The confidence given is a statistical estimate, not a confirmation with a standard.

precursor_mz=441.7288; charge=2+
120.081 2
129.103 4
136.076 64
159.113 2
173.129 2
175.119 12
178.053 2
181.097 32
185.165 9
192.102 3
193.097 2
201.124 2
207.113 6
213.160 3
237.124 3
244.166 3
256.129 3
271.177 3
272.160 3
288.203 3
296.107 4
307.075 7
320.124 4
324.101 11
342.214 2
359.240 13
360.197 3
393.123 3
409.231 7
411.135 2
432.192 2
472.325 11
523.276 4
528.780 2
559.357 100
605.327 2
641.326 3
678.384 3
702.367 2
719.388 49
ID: YC(cam)SLAIR (99%)
Modified residues: carbamidomethylation on C2; Formula: C38H63N11O11S; Calculated mass: 881.4429 Da; Intensity explained: 73%; Backbone bonds with an ion: 6 of 6; Protein match: Translin family protein (cbdbA759, A0A916KME7); Location: 32-38; Measured neutral mass: 881.443 Da; Residues the ladder does not order: none
Identified fragments: Imm-Y at 136.08, int(SL-28) at 173.13, y1 at 175.12, int(SL) at 201.12, y2-17 at 271.18, int(SLA) at 272.16, y2 at 288.20, a2 at 296.11, b2 at 324.10, y3-17 at 342.21, y3 at 359.24, y6^2 at 360.20, b3-18 at 393.12, b3 at 411.14, int(C(cam)SLA) at 432.19, y4 at 472.33, y5 at 559.36, y6-17 at 702.37, y6 at 719.39

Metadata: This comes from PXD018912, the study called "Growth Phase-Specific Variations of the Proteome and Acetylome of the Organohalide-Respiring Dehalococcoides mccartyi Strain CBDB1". The sample originates from Dehalococcoides mccartyi CBDB1. Digestion of the proteins employed trypsin.